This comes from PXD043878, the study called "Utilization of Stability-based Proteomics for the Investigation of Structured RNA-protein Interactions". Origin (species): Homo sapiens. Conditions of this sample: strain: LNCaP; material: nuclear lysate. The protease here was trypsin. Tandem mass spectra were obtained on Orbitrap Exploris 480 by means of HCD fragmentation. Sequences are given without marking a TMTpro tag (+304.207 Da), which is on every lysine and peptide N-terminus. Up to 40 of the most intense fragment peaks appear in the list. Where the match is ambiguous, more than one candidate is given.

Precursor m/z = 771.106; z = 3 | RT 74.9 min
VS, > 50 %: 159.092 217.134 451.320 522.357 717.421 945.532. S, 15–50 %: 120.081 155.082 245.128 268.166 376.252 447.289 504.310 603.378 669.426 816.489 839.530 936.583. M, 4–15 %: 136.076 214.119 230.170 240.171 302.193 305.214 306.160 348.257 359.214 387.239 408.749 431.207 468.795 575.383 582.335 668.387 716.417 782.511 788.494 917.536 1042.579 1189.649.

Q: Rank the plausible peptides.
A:
  AAGVNVEPFWPGLFAK	99%

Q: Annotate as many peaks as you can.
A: immonium F = 120.081 | internal-PG = 155.082 | immonium W = 159.092 | internal-VN = 214.119 | internal-PF-CO = 217.134 | internal-PF = 245.128 | internal-PGL = 268.166 | whole tag = 305.214 | a1 = 348.257 | b1 = 376.252 | internal-PFW = 431.207 | b2 = 447.289 | y1 = 451.320 | y6++ = 468.795 | b3 = 504.310 | y2 = 522.357 | a4 = 575.383 | b4 = 603.378 | y3 = 669.426 | b5 = 717.421 | y4 = 782.511 | a6 = 788.494 | b6 = 816.489 | y5 = 839.530 | a7 = 917.536 | y6 = 936.583 | b7 = 945.532 | b8 = 1042.579 | b9 = 1189.649

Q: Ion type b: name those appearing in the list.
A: b1, b2, b3, b4, b5, b6, b7, b8 and b9.